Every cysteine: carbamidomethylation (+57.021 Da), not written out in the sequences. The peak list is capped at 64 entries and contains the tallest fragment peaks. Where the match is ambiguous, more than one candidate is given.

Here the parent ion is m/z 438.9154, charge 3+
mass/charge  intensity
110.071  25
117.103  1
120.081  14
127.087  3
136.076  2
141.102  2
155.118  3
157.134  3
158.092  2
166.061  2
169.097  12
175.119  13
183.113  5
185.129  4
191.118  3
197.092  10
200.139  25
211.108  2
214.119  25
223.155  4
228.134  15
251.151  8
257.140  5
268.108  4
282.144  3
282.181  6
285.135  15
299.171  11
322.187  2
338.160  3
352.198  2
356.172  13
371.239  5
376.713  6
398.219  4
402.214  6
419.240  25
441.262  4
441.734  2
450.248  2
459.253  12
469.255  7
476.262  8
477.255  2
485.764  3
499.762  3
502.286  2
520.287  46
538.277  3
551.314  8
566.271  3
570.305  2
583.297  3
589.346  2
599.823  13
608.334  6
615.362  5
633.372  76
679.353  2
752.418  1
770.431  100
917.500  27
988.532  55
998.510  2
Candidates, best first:
1) VNIAFHLTPFR: near certain, 99%
Chemical formula: C63H95N17O14; Precursor mass error: -0.1 ppm; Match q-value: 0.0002; Measured neutral mass: 1313.724 Da
Assignments: y1 +R 175.12; y2 +F 322.19; y3 +P 419.24; y4 +T 520.29; y5 +L 633.37; y6 +H 770.43; y7 +F 917.50; y7^2 459.25; y8 +A 988.53; y9^2 +I 551.31; y10^2 +N 608.33; b2 +VN 214.12; y1-17 158.09; y3-17 402.21; y5-18 615.36; y6-18 752.42; y6-18^2 376.71; y7-18^2 450.25; y8-18^2 485.76; y10-17^2 599.82; b2-17 197.09; int IA-28 157.13; int IA 185.13; int NI-28 200.14; int HL-28 223.16; int NI 228.13; int HL 251.15; int FH-28 257.14; int FH 285.14; int NIA 299.17; int HLT 352.20; int AFH 356.17; int FHL 398.22; int IAFH 469.26; imm(H) 110.07; imm(F) 120.08

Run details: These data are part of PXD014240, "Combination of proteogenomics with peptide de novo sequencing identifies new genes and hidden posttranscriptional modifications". The sample originates from Sordaria macrospora. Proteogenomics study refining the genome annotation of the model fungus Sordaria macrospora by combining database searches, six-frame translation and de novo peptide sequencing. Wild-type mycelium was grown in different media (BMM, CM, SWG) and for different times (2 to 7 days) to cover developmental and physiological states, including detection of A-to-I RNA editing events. Recorded for this sample: strain: R19027 (wild type); genotype: wild type; genome: PRJNA391581; material: mycelium; time: 7 days; medium: BMM liquid medium; method: trypsin digestion, pH 8. Protein cleavage by trypsin.